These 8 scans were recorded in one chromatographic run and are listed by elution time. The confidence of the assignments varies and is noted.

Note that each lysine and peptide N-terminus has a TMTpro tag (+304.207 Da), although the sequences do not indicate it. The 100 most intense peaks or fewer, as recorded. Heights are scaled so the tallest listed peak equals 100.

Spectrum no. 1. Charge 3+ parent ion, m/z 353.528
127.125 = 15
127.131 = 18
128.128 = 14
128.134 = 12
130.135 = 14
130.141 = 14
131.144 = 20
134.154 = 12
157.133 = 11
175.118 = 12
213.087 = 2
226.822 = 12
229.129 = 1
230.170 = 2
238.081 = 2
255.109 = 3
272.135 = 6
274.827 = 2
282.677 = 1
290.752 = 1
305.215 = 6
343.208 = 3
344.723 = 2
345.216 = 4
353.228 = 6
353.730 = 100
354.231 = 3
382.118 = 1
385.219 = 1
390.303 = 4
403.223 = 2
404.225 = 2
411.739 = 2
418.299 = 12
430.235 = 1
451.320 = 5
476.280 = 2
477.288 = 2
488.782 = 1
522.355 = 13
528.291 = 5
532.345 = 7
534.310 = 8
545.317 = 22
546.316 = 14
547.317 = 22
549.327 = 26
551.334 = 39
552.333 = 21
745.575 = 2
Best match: none found
Measured neutral mass: 1057.562 Da

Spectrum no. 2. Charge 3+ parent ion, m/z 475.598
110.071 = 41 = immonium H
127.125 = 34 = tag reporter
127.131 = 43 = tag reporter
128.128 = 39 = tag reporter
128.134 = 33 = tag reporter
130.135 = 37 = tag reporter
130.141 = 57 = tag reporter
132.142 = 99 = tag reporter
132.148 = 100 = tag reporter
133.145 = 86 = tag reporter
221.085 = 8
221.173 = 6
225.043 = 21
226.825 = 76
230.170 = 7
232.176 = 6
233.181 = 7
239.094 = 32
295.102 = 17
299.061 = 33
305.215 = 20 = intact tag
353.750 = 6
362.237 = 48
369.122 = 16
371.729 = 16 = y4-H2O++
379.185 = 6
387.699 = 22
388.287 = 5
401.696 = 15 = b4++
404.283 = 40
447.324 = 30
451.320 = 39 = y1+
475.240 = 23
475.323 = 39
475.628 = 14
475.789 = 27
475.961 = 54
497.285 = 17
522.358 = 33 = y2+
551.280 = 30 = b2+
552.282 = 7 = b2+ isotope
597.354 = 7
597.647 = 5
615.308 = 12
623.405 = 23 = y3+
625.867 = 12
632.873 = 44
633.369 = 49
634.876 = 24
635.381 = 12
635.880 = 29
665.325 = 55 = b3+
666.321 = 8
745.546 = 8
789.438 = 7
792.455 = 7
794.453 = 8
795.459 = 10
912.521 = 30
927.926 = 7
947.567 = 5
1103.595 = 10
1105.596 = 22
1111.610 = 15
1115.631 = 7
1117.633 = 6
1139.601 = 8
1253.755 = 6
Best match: MDNHTAK
P(correct): 80%
Measured neutral mass: 1423.772 Da

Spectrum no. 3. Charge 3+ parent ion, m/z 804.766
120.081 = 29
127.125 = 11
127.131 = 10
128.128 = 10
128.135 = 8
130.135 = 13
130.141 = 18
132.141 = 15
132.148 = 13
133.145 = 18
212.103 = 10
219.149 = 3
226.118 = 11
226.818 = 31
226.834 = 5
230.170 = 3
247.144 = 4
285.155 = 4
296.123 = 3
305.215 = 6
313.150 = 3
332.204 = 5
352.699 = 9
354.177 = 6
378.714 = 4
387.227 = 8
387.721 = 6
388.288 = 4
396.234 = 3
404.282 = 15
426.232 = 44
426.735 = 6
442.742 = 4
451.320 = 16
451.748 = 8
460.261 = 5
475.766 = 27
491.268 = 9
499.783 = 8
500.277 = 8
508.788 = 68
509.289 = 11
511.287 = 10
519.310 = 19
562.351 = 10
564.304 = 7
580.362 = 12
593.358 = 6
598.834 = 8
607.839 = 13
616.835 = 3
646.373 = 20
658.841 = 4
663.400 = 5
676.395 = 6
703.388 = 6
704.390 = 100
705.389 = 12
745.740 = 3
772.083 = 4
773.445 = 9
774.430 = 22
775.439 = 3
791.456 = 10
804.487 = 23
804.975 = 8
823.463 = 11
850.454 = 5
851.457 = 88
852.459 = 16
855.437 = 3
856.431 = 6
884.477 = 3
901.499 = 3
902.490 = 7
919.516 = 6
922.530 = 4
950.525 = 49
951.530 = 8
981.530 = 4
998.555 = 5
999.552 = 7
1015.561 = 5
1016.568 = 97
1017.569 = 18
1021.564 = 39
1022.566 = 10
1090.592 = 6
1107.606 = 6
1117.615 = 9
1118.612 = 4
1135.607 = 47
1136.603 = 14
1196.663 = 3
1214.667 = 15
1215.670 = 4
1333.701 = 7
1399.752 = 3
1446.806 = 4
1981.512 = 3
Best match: no reliable match
Measured neutral mass: 2411.276 Da

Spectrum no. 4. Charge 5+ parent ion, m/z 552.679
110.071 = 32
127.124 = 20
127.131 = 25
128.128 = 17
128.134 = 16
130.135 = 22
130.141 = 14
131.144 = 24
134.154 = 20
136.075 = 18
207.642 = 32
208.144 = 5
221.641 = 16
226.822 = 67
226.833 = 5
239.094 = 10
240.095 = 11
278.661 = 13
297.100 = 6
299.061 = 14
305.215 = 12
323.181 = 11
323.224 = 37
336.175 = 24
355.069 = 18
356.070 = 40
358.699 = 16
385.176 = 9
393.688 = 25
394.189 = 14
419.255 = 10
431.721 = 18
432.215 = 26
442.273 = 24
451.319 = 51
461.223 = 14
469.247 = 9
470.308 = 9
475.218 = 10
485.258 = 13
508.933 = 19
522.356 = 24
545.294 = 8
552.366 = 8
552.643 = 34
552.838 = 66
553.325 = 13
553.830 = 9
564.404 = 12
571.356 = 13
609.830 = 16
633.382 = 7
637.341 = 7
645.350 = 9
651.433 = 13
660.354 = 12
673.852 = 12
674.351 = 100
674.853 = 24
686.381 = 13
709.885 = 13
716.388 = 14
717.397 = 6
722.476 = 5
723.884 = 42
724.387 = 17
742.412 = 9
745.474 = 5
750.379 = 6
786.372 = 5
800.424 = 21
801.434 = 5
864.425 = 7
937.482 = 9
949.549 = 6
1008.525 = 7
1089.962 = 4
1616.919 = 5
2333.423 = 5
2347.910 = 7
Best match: unknown
Measured neutral mass: 2758.359 Da

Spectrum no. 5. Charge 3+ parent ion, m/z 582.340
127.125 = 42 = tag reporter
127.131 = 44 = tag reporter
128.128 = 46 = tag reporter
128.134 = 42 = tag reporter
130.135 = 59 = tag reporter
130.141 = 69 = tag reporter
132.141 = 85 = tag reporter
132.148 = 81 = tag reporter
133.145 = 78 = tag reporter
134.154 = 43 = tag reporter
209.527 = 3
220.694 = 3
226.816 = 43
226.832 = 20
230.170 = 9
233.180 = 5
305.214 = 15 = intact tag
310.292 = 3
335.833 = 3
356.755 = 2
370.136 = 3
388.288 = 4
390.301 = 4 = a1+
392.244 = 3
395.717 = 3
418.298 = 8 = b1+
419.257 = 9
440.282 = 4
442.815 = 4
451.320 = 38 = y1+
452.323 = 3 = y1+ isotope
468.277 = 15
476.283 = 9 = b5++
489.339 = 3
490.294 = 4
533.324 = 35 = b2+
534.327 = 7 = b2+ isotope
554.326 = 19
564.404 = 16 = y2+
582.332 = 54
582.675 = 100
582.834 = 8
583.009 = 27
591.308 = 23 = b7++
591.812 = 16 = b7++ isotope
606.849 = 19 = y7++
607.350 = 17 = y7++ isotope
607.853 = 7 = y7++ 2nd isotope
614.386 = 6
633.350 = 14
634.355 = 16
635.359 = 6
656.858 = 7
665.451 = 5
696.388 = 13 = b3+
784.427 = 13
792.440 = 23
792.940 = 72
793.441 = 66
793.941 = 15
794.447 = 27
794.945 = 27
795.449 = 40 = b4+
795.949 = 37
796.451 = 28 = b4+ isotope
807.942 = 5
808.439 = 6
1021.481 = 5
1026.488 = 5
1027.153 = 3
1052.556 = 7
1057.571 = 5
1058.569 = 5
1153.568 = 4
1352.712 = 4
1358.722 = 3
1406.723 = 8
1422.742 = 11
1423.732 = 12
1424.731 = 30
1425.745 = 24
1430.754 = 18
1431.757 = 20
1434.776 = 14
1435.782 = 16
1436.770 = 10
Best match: LDYVRDDIK
P(correct): 95%
Explained intensity: 50% | Bonds covered: 7 of 8 | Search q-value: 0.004 | Measured neutral mass: 1743.998 Da

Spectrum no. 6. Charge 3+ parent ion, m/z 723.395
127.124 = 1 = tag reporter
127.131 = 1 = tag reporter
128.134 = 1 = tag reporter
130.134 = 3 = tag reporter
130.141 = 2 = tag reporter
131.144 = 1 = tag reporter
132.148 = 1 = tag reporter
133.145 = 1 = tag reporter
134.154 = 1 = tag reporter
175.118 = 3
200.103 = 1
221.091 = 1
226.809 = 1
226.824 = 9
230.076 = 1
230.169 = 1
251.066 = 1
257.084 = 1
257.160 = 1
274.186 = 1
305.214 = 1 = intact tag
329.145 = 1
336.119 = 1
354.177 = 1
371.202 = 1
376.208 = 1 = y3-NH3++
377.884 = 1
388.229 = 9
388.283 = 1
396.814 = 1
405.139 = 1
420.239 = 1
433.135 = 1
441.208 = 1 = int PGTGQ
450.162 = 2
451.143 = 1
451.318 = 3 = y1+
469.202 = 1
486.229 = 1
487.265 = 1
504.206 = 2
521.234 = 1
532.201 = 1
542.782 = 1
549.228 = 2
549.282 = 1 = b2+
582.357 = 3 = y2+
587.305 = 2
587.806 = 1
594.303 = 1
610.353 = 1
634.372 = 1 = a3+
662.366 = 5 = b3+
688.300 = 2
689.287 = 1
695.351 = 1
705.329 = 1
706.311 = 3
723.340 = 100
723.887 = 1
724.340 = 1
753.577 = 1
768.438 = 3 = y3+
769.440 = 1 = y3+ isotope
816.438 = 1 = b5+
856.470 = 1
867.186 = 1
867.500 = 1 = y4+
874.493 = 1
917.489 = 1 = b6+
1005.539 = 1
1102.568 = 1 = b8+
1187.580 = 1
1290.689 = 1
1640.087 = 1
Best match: EDLPGTGQAQVWMK
P(correct): 98%
Explained intensity: 17% | Bonds covered: 9 of 13 | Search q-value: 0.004 | Measured neutral mass: 2167.163 Da

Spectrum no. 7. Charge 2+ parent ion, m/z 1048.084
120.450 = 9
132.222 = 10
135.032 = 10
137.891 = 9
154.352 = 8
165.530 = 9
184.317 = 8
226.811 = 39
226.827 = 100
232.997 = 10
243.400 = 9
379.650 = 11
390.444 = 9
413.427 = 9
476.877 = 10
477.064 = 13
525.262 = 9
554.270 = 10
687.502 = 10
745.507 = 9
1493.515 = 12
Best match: unidentified
Measured neutral mass: 2094.153 Da

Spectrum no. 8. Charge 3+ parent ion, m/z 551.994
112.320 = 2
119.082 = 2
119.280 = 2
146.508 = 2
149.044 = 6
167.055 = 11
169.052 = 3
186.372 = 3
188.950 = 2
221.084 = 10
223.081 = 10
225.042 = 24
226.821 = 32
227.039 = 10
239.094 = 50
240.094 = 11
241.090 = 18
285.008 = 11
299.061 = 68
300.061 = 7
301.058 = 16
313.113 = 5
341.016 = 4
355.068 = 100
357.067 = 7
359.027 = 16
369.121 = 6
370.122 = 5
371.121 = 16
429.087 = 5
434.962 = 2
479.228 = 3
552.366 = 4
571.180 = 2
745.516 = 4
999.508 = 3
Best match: none found
Measured neutral mass: 1652.960 Da

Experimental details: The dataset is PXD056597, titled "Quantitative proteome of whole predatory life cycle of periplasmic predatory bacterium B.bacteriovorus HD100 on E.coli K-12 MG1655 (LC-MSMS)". The specimen is from Bdellovibrio bacteriovorus HD100. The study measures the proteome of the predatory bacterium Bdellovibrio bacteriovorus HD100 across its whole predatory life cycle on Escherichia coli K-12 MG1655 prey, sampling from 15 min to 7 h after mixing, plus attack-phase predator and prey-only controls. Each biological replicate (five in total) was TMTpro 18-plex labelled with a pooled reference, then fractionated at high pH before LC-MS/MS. Experimental condition: strain: HD100 and K-12 MG1655; material: cell pellet; genotype: wild type; medium: Ca/HEPES buffer. Digestion: trypsin. Spectra were acquired on Orbitrap Fusion Lumos.